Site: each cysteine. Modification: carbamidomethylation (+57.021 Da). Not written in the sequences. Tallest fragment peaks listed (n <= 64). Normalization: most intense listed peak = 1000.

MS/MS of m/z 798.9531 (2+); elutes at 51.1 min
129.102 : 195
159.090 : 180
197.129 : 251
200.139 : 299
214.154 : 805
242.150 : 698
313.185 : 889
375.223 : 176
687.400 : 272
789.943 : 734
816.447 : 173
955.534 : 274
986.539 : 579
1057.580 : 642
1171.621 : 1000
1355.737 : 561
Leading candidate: QIAINAGLEGGVVVEK (high, 99%)
Modified residues: none
Monoisotopic mass: 1595.8883 Da
Precursor mass error: +2.1 ppm
Share of listed intensity explained: 87%
Cleavages seen: 8 of 15
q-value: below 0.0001
Source protein: Chaperonin GroEL (groEL, A0A9R0UDX7)
Location: 451-466
Organism: Amycolatopsis mediterranei
Observed mass: 1595.892 Da
Order not fixed by the main ion series: Q1-I2, G7-L8, G10-V13, V14-K16
Marked peaks:
129.102 : 195 y1-H2O
159.090 : 180 none
197.129 : 251 none
200.139 : 299 none
214.154 : 805 a2
242.150 : 698 b2
313.185 : 889 b3
375.223 : 176 y3
687.400 : 272 y7
789.943 : 734 precursor-H2O^2
816.447 : 173 y8
955.534 : 274 none
986.539 : 579 y10
1057.580 : 642 y11
1171.621 : 1000 y12
1355.737 : 561 y14

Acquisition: Taxonomy: Amycolatopsis mediterranei S699. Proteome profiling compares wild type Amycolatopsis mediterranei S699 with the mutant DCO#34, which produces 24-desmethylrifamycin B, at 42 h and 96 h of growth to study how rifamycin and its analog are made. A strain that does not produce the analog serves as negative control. The sample: material: cells. The digest was prepared with trypsin. What were the spectra measured on? Q Exactive.